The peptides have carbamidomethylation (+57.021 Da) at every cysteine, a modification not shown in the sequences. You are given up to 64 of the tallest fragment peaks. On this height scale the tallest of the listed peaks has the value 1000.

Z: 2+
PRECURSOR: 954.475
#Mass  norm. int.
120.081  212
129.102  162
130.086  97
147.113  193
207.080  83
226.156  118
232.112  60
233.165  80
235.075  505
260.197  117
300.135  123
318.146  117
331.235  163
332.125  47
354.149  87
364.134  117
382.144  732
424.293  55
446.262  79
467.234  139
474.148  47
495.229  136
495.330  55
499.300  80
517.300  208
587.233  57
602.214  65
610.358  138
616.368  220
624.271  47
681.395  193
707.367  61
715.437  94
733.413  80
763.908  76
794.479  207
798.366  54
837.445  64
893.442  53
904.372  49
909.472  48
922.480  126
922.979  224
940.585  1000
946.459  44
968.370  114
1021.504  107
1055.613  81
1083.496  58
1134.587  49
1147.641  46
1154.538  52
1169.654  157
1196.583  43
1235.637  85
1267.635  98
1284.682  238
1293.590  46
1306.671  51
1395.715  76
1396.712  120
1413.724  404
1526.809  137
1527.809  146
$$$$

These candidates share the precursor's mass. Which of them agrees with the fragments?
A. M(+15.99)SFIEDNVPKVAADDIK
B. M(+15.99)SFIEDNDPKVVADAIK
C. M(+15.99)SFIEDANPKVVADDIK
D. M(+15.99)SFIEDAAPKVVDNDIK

Best fit: B
b and y ions matched in the spectrum: 14 for A, 21 for B, 13 for C and 13 for D.

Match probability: 99%
Interpreted peaks: 940.585 (y(9)), 382.144 (b(3)), 235.075 (b(2)), 1413.724 (y(13)), 1284.682 (y(12)), 922.979 (precursor-64^2 iso1), 616.368 (y(6)), 120.081 (imm F), 517.300 (y(5)), 147.113 (y(1)), 331.235 (y(3)), 129.102 (y(1)-18), 1169.654 (y(11)), 1527.809 (y(14) iso1), 467.234 (a(4)), 610.358 (int. PKVVAD), 1526.809 (y(14)), 495.229 (b(4)), 922.480 (precursor-64^2), 1396.712 (y(13)-17), 226.156 (int. PK), 318.146 (b(3)-64), 260.197 (y(2)), 364.134 (b(3)-18), 968.370 (b(8)), 130.086 (y(1)-17), 715.437 (y(7)), 354.149 (a(3)), 207.080 (a(2)), 1055.613 (y(10)), 446.262 (y(4)), 763.908 (y(14)^2), 1395.715 (y(13)-18), 837.445 (y(15)^2), 707.367 (y(13)^2), 495.330 (int. PKVVA), 424.293 (int. PKVV), 904.372 (b(8)-64), 624.271 (b(5)), 474.148 (int. EDND)